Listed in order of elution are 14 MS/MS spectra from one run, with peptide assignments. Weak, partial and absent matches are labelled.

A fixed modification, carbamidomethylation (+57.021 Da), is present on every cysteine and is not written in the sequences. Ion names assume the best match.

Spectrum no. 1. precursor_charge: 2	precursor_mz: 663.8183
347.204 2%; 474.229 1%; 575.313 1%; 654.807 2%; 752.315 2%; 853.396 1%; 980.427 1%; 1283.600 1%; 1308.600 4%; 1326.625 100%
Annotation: 347.204: y3, 474.229: b4, 575.313: y5, 654.807: precursor-H2O^2+, 752.315: b6, 853.396: y7, 980.427: b8, 1326.625: precursor
Proposed sequence: RTTDYDLDATR, probability 0.90
Mods: none
Precursor mass error: +0.7 ppm
Bond coverage: 3 of 10

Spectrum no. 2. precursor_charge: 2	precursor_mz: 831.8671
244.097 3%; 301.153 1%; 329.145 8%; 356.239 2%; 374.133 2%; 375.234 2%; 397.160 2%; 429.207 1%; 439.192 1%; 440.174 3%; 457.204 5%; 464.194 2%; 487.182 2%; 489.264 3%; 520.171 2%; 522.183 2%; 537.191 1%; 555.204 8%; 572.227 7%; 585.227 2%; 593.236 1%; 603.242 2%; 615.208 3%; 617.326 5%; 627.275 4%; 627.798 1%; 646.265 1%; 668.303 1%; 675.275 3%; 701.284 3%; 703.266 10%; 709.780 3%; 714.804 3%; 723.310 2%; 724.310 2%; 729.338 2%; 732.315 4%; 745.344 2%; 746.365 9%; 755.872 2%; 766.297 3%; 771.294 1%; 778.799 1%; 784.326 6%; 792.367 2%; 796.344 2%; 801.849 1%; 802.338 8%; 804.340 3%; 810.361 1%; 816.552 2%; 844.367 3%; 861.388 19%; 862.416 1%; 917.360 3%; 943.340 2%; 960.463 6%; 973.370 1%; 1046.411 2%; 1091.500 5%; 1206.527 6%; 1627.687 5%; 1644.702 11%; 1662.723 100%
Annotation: 301.153: a3, 329.145: b3, 429.207: a4, 439.192: b4-H2O, 440.174: b4-NH3, 457.204: b4, 489.264: y4, 555.204: b5-NH3, 572.227: b5, 617.326: y5, 675.275: a6, 703.266: b6, 723.310: y12-H2O^2+, 729.338: y6-NH3, 732.315: y12^2+, 746.365: y6, 784.326: b7-H2O, 796.344: y13^2+, 802.338: b7, 844.367: y7-NH3, 861.388: y7, 917.360: b8, 960.463: y8, 1046.411: b9, 1091.500: y9, 1206.527: y10, 1662.723: precursor
Proposed sequence: AQEQDMVDEQNEVK, probability 0.99
Mods: none
Precursor mass error: -0.4 ppm
Bond coverage: 10 of 13

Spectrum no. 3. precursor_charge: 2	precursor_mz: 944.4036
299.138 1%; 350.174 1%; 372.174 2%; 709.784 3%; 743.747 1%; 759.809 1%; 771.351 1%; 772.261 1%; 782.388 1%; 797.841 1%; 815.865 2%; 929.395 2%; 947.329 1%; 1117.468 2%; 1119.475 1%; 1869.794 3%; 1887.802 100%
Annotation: 372.174: b3, 771.351: b8, 797.841: b16-H2O^2+, 929.395: y8, 1117.468: y10, 1887.802: precursor
Proposed sequence: EEIVGAGDGMGQHDESEK, probability 0.60

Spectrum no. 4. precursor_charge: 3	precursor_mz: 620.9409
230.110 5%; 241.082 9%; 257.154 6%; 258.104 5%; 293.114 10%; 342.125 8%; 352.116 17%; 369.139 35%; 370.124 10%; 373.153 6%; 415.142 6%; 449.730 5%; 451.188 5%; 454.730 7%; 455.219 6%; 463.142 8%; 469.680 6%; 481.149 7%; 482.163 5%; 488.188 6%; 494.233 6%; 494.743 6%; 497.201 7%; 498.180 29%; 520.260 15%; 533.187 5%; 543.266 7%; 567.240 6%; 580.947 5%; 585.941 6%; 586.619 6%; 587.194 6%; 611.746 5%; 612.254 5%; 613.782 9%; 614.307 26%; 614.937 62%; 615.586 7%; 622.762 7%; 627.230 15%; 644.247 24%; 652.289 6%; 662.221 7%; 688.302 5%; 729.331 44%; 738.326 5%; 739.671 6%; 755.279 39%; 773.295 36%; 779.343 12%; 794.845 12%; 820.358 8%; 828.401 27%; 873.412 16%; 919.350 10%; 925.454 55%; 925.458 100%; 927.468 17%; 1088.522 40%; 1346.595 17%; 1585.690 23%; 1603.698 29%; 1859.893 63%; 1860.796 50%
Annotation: 230.110: a2, 241.082: b2-NH3, 258.104: b2, 293.114: internal-EY, 369.139: b3-NH3, 497.201: b4-H2O, 498.180: b4-NH3, 543.266: y4, 614.307: y5, 614.937: precursor-H2O^3+, 627.230: b5-NH3, 644.247: b5, 729.331: y6, 738.326: y12^2+, 755.279: b6-H2O, 773.295: b6, 828.401: y7, 925.454: y8, 1088.522: y9, 1346.595: y11, 1585.690: y13-H2O, 1603.698: y13, 1860.796: precursor
Proposed sequence: QEQEEEYPVDAHMQK, probability 0.99
Mods: none
Precursor mass error: +0.7 ppm
Bond coverage: 10 of 14

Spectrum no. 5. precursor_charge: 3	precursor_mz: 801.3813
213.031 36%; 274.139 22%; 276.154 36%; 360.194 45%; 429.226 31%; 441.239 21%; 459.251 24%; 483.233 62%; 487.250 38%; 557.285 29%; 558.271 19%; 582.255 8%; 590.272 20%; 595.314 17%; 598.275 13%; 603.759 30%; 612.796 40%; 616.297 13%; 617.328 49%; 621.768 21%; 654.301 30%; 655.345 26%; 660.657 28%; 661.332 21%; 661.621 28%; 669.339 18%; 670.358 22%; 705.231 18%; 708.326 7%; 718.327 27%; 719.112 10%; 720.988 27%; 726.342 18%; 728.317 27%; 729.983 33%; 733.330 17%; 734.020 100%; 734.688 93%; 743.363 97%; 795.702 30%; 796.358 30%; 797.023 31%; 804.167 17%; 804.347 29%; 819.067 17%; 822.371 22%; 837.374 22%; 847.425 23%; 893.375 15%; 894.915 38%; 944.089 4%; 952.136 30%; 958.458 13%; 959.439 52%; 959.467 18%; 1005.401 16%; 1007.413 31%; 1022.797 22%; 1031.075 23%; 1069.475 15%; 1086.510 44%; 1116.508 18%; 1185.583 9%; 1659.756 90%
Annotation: 274.139: b3, 276.154: y2, 459.251: a5, 487.250: b5, 595.314: internal-PQQQL, 598.275: b6-NH3, 617.328: y5, 726.342: b7-NH3, 743.363: b7, 795.702: precursor-NH3^3+, 1659.756: y14
Proposed sequence: VSSNVQQPQQQLGDM[Oxidation]ENNLEK, probability 0.90
Mods: oxidation on M15
Precursor mass error: +1.7 ppm
Bond coverage: 5 of 20

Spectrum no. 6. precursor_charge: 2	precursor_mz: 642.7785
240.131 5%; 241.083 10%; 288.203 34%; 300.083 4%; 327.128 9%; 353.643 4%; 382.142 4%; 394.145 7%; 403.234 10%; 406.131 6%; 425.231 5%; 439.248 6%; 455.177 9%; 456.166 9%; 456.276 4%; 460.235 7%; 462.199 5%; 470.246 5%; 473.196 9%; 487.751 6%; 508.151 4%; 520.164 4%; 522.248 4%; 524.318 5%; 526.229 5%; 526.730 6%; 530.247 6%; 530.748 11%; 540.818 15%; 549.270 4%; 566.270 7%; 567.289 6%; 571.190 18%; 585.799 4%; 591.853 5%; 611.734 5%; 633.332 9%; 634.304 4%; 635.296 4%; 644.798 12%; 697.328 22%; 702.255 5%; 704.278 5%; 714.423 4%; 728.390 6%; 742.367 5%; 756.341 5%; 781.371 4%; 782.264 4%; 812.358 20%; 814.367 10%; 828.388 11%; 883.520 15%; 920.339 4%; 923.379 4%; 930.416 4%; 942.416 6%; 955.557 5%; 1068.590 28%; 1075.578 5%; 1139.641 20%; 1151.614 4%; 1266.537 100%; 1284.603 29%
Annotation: 288.203: y2, 327.128: b3-NH3, 403.234: y3, 456.166: b4-NH3, 462.199: y7-H2O^2+, 473.196: b4, 526.229: y8-H2O^2+, 526.730: y8-H2O^2+ iso1, 549.270: y4-NH3, 571.190: b5-NH3, 697.328: y5, 812.358: y6, 923.379: y7-H2O
Proposed sequence: QSQEDMYDLR, probability 0.90
Mods: none
Precursor mass error: -2.2 ppm
Bond coverage: 4 of 9

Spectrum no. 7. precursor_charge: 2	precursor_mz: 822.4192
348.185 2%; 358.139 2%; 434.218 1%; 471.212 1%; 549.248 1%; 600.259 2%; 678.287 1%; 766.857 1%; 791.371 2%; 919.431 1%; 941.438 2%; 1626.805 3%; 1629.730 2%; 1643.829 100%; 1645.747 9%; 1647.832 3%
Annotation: 348.185: y3, 941.438: b8, 1643.829: precursor
Proposed sequence: NQANIERDILENSK, probability 0.60

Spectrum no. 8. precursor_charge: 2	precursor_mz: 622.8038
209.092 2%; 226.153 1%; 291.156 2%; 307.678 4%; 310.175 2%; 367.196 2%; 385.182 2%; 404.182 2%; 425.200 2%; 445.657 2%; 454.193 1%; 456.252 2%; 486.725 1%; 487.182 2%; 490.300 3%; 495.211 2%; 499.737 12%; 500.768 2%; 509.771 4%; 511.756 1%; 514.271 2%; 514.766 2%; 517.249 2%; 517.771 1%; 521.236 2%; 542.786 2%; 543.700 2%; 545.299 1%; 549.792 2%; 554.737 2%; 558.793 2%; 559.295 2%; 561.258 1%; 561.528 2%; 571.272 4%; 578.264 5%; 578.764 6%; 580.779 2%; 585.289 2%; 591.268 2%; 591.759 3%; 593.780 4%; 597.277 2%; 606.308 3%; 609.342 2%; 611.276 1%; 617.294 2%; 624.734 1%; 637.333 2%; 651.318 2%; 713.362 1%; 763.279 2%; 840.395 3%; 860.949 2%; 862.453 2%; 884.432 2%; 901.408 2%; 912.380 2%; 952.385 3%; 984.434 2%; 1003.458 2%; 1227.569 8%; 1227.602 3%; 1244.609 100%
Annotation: 425.200: y3, 521.236: b4, 611.276: y4, 617.294: b5-NH3, 984.434: y7-H2O
Proposed sequence: NKYDIWYDK, probability 0.90
Mods: none
Precursor mass error: +4.6 ppm
Bond coverage: 3 of 8

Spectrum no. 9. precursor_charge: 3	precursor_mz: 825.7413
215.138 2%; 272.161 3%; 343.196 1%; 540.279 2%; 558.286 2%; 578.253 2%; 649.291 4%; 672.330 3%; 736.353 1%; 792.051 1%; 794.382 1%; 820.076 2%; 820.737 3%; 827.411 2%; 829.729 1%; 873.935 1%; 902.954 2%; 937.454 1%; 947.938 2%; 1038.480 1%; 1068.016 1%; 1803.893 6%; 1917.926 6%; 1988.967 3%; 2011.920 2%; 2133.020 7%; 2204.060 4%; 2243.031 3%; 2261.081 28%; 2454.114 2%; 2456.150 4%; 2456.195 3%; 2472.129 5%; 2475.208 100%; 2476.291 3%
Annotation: 215.138: b2, 272.161: b3, 343.196: b4, 540.279: b7-H2O, 558.286: b7, 672.330: b8, 873.935: y16^2+, 1803.893: y17, 1917.926: y18, 1988.967: y19, 2011.920: b21, 2133.020: y21, 2204.060: y22, 2261.081: y23, 2475.208: precursor
Proposed sequence: TLGAGSANGPAVNEGRDIESDGFIK, probability 0.90
Mods: none
Precursor mass error: -0.7 ppm
Bond coverage: 8 of 24

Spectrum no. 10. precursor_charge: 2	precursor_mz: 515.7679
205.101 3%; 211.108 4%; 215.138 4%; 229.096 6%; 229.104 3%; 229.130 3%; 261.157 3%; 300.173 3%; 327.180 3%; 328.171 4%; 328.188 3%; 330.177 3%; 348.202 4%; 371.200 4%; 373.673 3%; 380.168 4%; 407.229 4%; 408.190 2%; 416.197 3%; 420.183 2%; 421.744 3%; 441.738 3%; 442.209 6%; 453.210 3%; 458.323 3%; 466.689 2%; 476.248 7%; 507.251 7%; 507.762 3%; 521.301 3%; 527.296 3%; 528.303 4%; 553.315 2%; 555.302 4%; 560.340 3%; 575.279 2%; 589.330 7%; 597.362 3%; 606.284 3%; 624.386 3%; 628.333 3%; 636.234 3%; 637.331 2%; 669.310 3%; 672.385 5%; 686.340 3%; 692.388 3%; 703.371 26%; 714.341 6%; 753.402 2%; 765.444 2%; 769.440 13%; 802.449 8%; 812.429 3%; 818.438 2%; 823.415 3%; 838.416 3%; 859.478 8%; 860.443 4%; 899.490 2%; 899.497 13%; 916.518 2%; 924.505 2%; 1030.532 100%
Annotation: 229.104: b2, 300.173: a3, 328.171: b3, 441.738: y8-NH3^2+, 507.251: precursor-NH3^2+, 686.340: y6-NH3, 703.371: y6, 802.449: y7, 838.416: b8-H2O, 899.497: y8
Proposed sequence: MPVTEQGLR, probability 0.85
Mods: none
Precursor mass error: -6.3 ppm
Bond coverage: 3 of 8

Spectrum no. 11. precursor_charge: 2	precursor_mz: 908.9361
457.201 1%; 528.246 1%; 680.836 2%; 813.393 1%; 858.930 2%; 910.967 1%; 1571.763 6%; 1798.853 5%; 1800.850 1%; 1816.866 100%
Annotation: 457.201: b5, 528.246: y4, 680.836: y11^2+, 813.393: y6, 1571.763: y13, 1816.866: precursor
Proposed sequence: SGTPNPHAELWVYSMK, probability 0.90
Mods: none
Precursor mass error: -2.1 ppm
Bond coverage: 4 of 15

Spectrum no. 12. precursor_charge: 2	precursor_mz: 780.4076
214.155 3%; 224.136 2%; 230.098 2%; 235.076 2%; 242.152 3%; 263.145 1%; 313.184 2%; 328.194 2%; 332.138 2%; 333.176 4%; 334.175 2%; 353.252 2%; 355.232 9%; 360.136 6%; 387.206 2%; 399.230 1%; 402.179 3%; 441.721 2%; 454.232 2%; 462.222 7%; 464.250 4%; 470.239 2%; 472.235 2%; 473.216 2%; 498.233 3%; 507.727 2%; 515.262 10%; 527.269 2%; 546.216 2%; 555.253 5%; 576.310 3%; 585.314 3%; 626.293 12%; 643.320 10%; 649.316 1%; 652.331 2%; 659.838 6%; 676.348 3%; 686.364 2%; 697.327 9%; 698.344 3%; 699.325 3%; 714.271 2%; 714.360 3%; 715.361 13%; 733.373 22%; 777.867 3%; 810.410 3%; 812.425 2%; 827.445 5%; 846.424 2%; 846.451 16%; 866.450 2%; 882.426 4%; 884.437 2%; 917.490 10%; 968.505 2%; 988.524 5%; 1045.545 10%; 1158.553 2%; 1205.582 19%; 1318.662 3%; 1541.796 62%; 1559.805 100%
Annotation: 214.155: a2, 224.136: b2-H2O, 242.152: b2, 313.184: internal-GAAI, 333.176: y3, 355.232: b3, 387.206: internal-LLC, 402.179: internal-LCGA, 462.222: y4, 498.233: b4-NH3, 515.262: b4, 555.253: b5-NH3, 626.293: b6-NH3, 643.320: b6, 659.838: y13^2+, 676.348: y6, 686.364: a7, 697.327: b7-NH3, 714.360: b7, 715.361: y7-H2O, 733.373: y7, 810.410: b8-NH3, 827.445: b8, 846.451: y8, 866.450: b9-H2O, 917.490: y9, 988.524: y10, 1045.545: y11, 1205.582: y12, 1318.662: y13, 1559.805: precursor
Proposed sequence: QLLCGAAIGTIEADK, probability 0.99
Mods: only the fixed ones
Precursor mass error: -1.2 ppm
Bond coverage: 10 of 14

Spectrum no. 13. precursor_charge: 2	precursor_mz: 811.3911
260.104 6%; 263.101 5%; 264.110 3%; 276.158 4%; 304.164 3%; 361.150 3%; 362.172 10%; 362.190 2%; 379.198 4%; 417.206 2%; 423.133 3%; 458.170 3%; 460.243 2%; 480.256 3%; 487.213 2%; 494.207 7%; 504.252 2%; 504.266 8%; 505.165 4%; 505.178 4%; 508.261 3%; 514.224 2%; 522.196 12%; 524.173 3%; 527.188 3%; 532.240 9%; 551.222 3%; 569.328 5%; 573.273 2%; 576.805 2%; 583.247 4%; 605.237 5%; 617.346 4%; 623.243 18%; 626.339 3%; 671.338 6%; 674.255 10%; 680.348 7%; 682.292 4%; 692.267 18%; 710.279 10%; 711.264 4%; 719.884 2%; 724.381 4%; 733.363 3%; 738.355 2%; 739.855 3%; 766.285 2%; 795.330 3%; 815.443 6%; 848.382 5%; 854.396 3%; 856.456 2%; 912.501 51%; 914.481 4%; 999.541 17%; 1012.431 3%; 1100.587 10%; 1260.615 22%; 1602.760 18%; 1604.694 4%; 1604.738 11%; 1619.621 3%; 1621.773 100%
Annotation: 260.104: internal-VC, 263.101: b2, 276.158: y2, 361.150: internal-VCT, 362.172: b3, 494.207: a4, 504.266: y4, 522.196: b4, 605.237: b5-H2O, 617.346: y5, 623.243: b5, 671.338: y12-H2O^2+, 680.348: y12^2+, 692.267: b6-H2O, 710.279: b6, 815.443: y7, 912.501: y8, 999.541: y9, 1100.587: y10, 1260.615: y11, 1621.773: precursor
Proposed sequence: FDVCTSPPTLLDEK, probability 0.99
Mods: only the fixed ones
Precursor mass error: -1.8 ppm
Bond coverage: 9 of 13

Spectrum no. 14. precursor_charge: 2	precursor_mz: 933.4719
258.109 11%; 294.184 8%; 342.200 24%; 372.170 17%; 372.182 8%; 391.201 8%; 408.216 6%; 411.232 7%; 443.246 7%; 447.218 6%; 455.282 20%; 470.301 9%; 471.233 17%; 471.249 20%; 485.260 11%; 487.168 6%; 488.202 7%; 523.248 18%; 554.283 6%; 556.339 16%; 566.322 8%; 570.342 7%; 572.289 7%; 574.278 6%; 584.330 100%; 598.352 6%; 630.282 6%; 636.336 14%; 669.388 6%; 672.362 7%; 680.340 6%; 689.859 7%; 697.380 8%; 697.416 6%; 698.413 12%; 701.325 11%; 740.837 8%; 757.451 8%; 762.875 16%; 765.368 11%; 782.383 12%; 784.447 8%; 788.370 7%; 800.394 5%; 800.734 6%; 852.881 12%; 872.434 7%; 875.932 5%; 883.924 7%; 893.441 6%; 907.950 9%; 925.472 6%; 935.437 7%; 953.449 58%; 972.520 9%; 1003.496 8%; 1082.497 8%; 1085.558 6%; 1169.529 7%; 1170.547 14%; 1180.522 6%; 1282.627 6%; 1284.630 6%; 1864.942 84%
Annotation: 294.184: y2, 342.200: b3, 391.201: y3-NH3, 471.249: b4, 485.260: internal-LEEL, 523.248: y4, 566.322: b5-H2O, 584.330: b5, 636.336: y5, 697.416: b6, 762.875: y13^2+, 765.368: y6, 784.447: b7, 883.924: y15^2+, 935.437: y8-H2O, 953.449: y8, 1082.497: y9, 1169.529: y10, 1282.627: y11
Proposed sequence: VLEELLSESTELDNFK, probability 0.99
Mods: none
Precursor mass error: -0.7 ppm
Bond coverage: 11 of 15

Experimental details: The sample was sourced from Saccharomyces cerevisiae. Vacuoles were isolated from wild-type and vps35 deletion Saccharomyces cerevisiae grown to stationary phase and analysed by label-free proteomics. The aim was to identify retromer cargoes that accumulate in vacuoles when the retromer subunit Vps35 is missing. Isolated vacuoles digested with the iST kit; label-free DDA-PASEF on a timsTOF Pro; searched against UniProt yeast with PEAKS Studio X at 1% FDR. Sample conditions: strain: BY4741; material: isolated vacuoles; genotype: vps35 deletion; time: stationary phase. Digestion protease: trypsin. The data come from timsTOF Pro.